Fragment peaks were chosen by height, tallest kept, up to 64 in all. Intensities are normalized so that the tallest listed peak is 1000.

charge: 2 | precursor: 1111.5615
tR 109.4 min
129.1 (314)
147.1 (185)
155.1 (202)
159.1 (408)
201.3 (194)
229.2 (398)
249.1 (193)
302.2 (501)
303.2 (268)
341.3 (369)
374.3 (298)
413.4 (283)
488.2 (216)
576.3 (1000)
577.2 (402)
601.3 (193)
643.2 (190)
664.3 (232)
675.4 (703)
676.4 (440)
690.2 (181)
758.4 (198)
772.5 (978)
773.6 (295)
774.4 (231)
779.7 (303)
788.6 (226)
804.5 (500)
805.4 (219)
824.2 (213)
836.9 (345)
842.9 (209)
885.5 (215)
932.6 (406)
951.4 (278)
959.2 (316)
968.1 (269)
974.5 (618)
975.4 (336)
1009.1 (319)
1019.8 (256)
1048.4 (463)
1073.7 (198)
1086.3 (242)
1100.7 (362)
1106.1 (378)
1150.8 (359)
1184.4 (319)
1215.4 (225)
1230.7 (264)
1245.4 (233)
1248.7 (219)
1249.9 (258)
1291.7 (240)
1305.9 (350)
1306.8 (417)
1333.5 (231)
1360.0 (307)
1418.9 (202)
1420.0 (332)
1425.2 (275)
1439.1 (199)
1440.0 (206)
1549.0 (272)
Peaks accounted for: 129.1 -> y1-H2O, 147.1 -> y1, 159.1 -> W immonium, 374.3 -> y3, 576.3 -> b4, 577.2 -> b4 13C, 675.4 -> b5 or y5, 772.5 -> y6, 773.6 -> y6 13C, 804.5 -> b6, 805.4 -> b6 13C, 824.2 -> y14(2+), 885.5 -> y7, 974.5 -> b8, 975.4 -> b8 13C, 1048.4 -> y8, 1073.7 -> b9, 1230.7 -> y10-H2O, 1248.7 -> y10, 1305.9 -> y11, 1418.9 -> y12
Assignment: (pyro)-QYWDVELGVTYIPWDKVK - 0.99
Explained intensity: 41%
Bond coverage: 10 of 17
Organism: Mus musculus
Observed mass: 2221.108 Da

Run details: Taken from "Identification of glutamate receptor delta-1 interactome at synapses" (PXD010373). Sample origin: Mus musculus. The sample: strain: Swiss; material: brain synaptic membrane fraction; time: postnatal day 15; extract: immunoprecipitation, on-bead tryptic digest. The enzyme used for digestion was trypsin. For these measurements the instrument was Orbitrap Fusion Lumos and fragmentation was done by HCD. The fragment scans are low resolution (about ±0.5 m/z).